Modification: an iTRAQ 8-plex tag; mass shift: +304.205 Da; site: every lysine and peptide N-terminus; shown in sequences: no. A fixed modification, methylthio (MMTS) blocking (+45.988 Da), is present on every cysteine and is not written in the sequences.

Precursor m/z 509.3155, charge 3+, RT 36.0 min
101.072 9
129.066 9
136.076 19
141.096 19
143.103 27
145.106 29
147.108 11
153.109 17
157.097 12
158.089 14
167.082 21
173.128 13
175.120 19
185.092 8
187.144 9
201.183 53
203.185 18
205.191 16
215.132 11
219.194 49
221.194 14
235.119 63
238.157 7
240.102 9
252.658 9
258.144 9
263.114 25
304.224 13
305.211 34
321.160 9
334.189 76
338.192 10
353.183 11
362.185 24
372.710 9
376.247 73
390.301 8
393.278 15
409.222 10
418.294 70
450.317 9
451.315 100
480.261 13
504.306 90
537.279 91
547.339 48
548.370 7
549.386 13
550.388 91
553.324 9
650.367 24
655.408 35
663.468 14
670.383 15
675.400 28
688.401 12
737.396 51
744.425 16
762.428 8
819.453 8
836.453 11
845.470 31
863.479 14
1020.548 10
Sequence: LEQSTIVK 99%
PTMs: only the fixed ones
Mass error: -5.9 ppm
Intensity explained: 28%
Cleavages seen: 7 of 7
Protein: Peptidyl-prolyl cis-trans isomerase FKBP4 (FKBP4, Q02790)
Organism: Homo sapiens
Measured neutral mass: 1524.925 Da
Labelled peaks:
- tag ion, 305.21
- a1, 390.30
- b1, 418.29
- y1, 451.32
- b2, 547.34
- y2, 550.39
- y3, 663.47
- b3, 675.40
- b4-H2O, 744.43
- b4, 762.43
- b5-H2O, 845.47
- b5, 863.48

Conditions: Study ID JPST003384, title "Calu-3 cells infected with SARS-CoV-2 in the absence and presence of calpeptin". Organism(s): Homo sapiens. Protein digestion was performed with trypsin. The spectra were recorded on TripleTOF 5600.